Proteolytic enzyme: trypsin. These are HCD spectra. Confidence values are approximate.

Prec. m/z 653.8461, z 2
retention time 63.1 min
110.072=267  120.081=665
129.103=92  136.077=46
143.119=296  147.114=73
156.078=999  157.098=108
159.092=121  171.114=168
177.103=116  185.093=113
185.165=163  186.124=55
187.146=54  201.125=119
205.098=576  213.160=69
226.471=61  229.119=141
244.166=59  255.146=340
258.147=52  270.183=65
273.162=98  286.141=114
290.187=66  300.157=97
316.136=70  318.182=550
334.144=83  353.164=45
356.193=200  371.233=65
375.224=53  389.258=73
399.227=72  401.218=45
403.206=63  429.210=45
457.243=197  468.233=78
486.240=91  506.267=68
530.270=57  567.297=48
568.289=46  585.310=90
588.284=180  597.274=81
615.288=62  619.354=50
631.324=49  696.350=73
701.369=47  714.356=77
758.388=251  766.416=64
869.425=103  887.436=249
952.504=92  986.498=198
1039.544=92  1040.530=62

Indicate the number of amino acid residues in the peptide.
11 residues.

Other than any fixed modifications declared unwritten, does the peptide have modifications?
No, none to report.

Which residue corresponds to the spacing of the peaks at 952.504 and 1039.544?
A residue mass of 87.032, that of serine (S), matches the observed gap of 87.040.

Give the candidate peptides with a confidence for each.
AVPSWFIMVEK
Match confidence: high, 99%

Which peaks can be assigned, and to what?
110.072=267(?)  120.081=665(F immonium)
129.103=92(y1-H2O)  136.077=46(?)
143.119=296(a2)  147.114=73(y1)
156.078=999(?)  157.098=108(?)
159.092=121(W immonium)  171.114=168(b2)
177.103=116(?)  185.093=113(?)
185.165=163(?)  186.124=55(?)
187.146=54(?)  201.125=119(?)
205.098=576(?)  213.160=69(?)
226.471=61(?)  229.119=141(?)
244.166=59(?)  255.146=340(?)
258.147=52(y2-H2O)  270.183=65(?)
273.162=98(?)  286.141=114(?)
290.187=66(?)  300.157=97(?)
316.136=70(?)  318.182=550(?)
334.144=83(?)  353.164=45(?)
356.193=200(?)  371.233=65(?)
375.224=53(y3)  389.258=73(?)
399.227=72(?)  401.218=45(?)
403.206=63(?)  429.210=45(?)
457.243=197(?)  468.233=78(?)
486.240=91(?)  506.267=68(y4)
530.270=57(?)  567.297=48(?)
568.289=46(?)  585.310=90(?)
588.284=180(?)  597.274=81(?)
615.288=62(?)  619.354=50(y5)
631.324=49(int(PSWFI))  696.350=73(?)
701.369=47(?)  714.356=77(?)
758.388=251(?)  766.416=64(y6)
869.425=103(?)  887.436=249(?)
952.504=92(y7)  986.498=198(?)
1039.544=92(y8)  1040.530=62(?)

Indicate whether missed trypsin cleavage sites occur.
Missed cleavages: none.

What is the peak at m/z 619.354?
m/z 619.354, ion y5, the last 5 residues (IMVEK), charge 1+.